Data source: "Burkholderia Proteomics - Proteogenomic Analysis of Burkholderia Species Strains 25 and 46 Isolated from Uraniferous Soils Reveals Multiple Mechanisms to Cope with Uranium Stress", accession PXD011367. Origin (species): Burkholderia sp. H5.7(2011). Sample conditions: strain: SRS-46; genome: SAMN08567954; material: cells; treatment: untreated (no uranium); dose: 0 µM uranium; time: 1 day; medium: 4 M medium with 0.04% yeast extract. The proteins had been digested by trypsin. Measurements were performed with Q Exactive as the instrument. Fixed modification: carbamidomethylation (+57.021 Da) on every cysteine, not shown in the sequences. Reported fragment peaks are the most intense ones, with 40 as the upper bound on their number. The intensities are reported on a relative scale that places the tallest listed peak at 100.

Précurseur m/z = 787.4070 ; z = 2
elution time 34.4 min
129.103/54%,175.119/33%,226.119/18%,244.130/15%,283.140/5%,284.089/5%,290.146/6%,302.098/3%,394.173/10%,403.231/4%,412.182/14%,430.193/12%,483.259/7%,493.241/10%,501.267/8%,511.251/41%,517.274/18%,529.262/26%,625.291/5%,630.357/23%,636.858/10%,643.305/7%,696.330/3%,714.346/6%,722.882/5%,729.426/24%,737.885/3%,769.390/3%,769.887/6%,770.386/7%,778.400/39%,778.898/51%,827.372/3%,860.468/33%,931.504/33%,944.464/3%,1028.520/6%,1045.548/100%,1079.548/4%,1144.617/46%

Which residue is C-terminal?
Residue: arginine (R).

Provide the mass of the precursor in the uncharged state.
With 1.00728 as the proton mass, (m/z − 1.00728) × 2 = 1572.799 Da.

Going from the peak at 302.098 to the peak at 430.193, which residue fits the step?
gap=128.095; residue=lysine (K); residue mass=128.095

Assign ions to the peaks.
1045.55 is y(9); 778.90 is precursor-17^2; 1144.62 is y(10); 511.25 is b(5)-18; 778.40 is precursor-18^2; 175.12 is y(1); 860.47 is y(7); 931.50 is y(8); 529.26 is b(5); 729.43 is y(6); 630.36 is y(5); 517.27 is y(4); 244.13 is internal-DK; 412.18 is b(4)-18; 430.19 is b(4); 636.86 is y(11)^2; 501.27 is a(5); 643.31 is b(6); 290.15 is y(2); 714.35 is b(7); 1028.52 is y(9)-17; 284.09 is b(3)-18; 625.29 is b(6)-18; 722.88 is y(13)^2; 403.23 is y(3); 302.10 is b(3); 827.37 is b(8)-18; 696.33 is b(7)-18

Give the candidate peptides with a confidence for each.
{"EGDKVNAMVINIDR": "confident"}

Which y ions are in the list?
y1, y2, y3, y4, y5, y6, y7, y8, y9, y10, y11 and y13.

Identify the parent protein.
30S ribosomal protein S1 (rpsA, A0AAE8NNL4, Burkholderia cepacia), residues 512 to 525 (not unique: other genes encoding it, 2).

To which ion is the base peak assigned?
m/z 1045.548 is assigned as y(9), that is, the last 9 residues (NAMVINIDR), charge 1+.